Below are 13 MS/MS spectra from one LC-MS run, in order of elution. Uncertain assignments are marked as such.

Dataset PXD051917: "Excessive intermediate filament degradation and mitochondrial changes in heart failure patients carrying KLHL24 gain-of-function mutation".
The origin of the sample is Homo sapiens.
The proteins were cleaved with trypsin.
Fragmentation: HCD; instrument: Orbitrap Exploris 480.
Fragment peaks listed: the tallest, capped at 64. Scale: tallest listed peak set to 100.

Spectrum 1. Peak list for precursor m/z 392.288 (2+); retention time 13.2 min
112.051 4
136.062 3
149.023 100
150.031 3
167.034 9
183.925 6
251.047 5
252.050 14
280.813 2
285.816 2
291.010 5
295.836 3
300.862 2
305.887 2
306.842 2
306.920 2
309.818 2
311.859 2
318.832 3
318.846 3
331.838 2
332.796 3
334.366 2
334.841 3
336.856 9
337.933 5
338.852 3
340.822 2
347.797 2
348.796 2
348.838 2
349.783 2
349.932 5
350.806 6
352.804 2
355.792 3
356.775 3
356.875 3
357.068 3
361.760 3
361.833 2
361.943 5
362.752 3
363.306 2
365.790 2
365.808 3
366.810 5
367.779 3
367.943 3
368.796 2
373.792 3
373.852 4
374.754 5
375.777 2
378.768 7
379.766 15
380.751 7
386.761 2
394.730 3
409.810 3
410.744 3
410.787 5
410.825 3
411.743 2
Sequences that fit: unknown

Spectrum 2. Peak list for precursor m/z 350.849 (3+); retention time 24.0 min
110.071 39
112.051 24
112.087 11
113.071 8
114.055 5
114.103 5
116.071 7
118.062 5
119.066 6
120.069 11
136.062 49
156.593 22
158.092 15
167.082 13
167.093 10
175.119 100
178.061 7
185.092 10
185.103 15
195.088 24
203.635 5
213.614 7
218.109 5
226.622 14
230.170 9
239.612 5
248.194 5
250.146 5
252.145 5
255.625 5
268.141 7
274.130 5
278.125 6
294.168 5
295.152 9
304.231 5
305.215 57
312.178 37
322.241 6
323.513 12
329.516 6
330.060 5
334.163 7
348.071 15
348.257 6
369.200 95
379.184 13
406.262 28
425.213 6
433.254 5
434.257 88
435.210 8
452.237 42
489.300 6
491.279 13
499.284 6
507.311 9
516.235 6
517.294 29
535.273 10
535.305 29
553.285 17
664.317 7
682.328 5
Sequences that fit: unknown

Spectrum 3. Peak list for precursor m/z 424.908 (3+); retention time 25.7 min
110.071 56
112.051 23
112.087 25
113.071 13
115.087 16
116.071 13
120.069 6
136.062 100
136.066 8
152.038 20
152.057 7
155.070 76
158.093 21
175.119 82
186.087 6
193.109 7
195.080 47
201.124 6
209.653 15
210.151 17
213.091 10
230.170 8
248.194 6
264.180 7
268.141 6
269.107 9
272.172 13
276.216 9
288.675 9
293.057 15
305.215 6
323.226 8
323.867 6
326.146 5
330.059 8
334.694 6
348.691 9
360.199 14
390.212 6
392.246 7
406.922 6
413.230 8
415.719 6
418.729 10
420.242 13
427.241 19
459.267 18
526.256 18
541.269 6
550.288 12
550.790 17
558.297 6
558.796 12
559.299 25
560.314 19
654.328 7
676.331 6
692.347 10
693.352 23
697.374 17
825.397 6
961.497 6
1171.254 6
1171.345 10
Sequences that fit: {"[TMTpro]-DRHTVGQR": "95%"}
Modifications: a TMTpro tag on the N-terminus
Elemental formula: C46[13C]7H90N18[15N]2O16
Fragment matches: 110.071: imm(H) | 112.087: imm(R-NH3) | 158.093: y1-NH3+ | 175.119: y1+ | 288.675: b2++ | 305.215: tag ion | 348.691: b3-NH3++ | 360.199: y3+ | 392.246: a1+ | 418.729: y7-NH3++ | 420.242: b1+ | 427.241: y7++ | 459.267: y4+ | 560.314: y5+ | 697.374: y6+

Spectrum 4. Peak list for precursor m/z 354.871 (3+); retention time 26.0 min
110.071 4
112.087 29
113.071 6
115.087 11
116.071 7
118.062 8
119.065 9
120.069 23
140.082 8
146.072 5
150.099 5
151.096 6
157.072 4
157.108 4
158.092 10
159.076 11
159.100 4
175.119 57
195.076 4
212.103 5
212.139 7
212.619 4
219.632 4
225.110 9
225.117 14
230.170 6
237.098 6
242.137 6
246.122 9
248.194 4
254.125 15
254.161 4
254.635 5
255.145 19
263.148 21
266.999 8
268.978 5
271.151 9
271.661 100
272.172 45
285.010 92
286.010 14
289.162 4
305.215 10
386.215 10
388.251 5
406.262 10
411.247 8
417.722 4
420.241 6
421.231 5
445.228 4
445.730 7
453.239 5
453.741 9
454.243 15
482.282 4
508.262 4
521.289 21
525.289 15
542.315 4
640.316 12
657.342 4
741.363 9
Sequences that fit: not identified

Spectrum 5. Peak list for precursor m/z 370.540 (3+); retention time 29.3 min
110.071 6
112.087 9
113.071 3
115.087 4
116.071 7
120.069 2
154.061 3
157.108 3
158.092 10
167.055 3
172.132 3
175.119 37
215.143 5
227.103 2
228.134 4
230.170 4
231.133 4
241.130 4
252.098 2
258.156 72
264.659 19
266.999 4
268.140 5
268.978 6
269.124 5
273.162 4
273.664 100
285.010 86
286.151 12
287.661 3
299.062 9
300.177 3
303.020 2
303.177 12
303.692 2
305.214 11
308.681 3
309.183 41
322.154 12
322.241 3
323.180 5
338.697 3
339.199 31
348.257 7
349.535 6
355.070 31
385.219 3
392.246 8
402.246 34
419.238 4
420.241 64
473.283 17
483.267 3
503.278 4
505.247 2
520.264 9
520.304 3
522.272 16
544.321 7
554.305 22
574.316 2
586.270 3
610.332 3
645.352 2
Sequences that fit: not identified

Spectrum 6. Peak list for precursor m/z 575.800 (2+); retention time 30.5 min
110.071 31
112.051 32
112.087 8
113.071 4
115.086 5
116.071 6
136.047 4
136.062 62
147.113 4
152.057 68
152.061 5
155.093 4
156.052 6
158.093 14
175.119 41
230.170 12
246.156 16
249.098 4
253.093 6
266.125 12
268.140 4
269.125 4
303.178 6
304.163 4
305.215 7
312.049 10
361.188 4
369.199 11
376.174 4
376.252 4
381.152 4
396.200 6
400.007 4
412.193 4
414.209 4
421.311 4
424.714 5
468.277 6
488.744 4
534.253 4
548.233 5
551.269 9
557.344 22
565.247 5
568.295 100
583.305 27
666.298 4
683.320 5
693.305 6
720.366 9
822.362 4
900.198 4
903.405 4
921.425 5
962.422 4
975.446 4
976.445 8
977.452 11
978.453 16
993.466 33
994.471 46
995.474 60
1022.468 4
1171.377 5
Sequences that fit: not identified

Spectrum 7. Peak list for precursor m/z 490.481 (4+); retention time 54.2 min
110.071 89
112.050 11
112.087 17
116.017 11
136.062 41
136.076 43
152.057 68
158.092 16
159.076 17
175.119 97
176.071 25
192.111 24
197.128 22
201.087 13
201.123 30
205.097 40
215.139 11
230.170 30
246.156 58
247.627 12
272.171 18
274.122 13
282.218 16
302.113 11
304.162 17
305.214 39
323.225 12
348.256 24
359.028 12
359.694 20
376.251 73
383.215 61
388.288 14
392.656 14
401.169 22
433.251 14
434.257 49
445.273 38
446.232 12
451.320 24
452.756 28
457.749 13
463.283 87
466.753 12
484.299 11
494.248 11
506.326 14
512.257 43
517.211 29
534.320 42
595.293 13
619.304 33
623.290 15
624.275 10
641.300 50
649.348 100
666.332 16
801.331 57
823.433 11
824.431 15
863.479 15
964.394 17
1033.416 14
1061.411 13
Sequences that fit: {"[TMTpro]-AASDLM[Oxidation]SYC[Carbamidomethyl]EQHAR": "65%", "[TMTpro]-ASADLM[Oxidation]SYC[Carbamidomethyl]EQHAR": "5%"}
The peaks leave doubt about the order of one residue pair.
Fragment matches, taking the likeliest candidate: 110.071: imm(H) | 112.087: imm(R-NH3) | 136.076: imm(Y) | 158.092: y1-NH3+ | 175.119: y1+ | 192.111: y3++ | 246.156: y2+ | 247.627: y4-NH3++ | 305.214: tag ion | 348.256: a1+ | 376.251: b1+ | 383.215: y3+ | 494.248: y4-NH3+ | 506.326: a3+ | 517.211: y8-NH3++ | 534.320: b3+ | 623.290: y5-NH3+ | 649.348: b4+ | 1033.416: y8-NH3+

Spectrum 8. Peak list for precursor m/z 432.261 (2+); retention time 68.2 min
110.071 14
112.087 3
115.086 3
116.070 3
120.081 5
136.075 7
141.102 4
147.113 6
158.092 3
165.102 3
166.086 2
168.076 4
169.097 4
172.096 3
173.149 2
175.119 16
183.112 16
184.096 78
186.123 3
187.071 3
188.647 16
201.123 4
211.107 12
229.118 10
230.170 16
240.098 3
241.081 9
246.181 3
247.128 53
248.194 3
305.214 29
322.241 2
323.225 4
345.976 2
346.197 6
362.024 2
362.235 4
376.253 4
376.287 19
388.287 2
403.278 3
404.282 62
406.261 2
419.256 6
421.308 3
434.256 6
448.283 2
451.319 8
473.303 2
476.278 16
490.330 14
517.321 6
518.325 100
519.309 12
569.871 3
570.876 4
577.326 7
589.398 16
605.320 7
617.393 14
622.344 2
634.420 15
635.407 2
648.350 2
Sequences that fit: unassigned

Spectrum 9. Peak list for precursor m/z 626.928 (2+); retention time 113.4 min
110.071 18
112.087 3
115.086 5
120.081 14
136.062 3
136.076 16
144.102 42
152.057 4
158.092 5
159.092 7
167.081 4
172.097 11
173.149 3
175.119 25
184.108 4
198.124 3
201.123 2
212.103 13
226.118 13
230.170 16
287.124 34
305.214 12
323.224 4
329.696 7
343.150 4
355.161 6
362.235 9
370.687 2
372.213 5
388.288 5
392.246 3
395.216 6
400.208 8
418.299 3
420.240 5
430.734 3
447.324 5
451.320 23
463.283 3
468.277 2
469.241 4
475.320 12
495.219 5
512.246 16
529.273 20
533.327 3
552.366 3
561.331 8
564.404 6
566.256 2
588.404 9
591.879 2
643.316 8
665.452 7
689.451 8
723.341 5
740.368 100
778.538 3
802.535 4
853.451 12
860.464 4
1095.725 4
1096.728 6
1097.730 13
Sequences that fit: unknown

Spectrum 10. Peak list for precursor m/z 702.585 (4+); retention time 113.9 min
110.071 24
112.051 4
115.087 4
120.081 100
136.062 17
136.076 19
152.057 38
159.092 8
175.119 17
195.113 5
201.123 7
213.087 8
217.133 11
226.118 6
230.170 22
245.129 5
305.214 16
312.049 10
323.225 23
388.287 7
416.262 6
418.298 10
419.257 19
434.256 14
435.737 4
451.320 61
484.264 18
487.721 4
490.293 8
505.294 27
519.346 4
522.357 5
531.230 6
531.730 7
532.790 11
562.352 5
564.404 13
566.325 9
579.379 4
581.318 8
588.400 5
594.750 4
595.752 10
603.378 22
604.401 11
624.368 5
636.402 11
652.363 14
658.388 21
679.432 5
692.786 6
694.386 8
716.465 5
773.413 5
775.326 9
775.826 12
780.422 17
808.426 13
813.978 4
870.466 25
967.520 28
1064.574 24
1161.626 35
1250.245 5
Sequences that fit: unknown

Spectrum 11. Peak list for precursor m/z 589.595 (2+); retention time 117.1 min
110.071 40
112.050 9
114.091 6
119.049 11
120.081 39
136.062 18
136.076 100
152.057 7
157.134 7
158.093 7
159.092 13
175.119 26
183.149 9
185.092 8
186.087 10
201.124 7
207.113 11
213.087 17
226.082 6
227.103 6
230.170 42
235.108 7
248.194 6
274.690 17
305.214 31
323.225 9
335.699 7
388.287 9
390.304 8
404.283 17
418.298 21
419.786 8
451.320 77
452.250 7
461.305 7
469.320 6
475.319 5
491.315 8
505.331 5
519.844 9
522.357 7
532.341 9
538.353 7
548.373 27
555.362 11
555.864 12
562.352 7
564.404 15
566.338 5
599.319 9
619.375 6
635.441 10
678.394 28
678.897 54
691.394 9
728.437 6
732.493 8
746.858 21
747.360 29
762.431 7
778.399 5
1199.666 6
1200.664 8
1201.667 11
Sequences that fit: no confident match

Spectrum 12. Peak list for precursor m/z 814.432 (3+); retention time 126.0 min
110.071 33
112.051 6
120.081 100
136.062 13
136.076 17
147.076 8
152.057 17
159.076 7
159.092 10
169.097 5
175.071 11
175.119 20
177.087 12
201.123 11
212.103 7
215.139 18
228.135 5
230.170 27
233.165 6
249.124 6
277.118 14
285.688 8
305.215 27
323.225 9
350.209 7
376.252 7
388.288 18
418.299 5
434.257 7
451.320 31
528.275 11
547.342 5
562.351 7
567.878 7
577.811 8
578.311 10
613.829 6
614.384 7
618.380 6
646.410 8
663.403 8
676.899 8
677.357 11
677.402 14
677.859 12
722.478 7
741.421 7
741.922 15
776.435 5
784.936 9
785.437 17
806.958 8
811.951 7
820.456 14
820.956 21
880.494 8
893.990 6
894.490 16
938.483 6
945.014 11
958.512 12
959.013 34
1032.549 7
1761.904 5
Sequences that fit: unidentified

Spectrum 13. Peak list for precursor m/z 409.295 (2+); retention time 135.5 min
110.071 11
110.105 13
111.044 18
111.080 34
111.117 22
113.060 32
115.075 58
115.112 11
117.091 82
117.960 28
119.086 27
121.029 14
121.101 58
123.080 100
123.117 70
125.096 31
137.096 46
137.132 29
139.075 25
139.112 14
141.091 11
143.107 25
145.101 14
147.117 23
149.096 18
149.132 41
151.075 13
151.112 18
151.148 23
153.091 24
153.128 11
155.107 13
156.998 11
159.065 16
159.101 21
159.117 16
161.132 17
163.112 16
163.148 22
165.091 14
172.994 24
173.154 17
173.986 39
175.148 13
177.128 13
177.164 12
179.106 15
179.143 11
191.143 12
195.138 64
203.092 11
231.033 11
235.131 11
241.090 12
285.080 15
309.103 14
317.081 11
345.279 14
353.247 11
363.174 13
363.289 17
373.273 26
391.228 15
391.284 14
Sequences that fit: unknown